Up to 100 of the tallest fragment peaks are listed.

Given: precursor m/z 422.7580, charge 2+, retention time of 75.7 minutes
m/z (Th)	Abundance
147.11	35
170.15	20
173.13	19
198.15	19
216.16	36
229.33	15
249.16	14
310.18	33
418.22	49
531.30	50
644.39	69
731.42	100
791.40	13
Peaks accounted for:
418.22,y3 +GWR
531.30,y4 +I
644.39,y5 +L
731.42,y6 +S
173.13,a2
Match: ISLIGWR - 0.98
Chemical formula: C40H65N11O9; Calculated mass: 843.4967 Da; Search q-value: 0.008; Source protein: Outer membrane protein assembly factor BamC (bamC, Q9KQ48); Protein positions: 169-175; Organism: Vibrio cholerae; Order not shown by the fragments: G5-R7

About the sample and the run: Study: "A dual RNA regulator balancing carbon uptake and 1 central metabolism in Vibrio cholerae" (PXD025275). Taxon: Vibrio cholerae O1 biovar El Tor str. N16961. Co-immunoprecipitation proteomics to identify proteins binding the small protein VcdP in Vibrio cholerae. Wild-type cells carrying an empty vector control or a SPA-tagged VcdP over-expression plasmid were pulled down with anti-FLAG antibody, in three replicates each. Sample conditions: material: cell lysate immunoprecipitate; genotype: wild type with empty vector control; treatment: anti-FLAG pull-down; medium: LB; time: mid-log phase. The proteins underwent trypsin digestion. Spectra were acquired by HCD fragmentation; the instrument was Q Exactive Plus.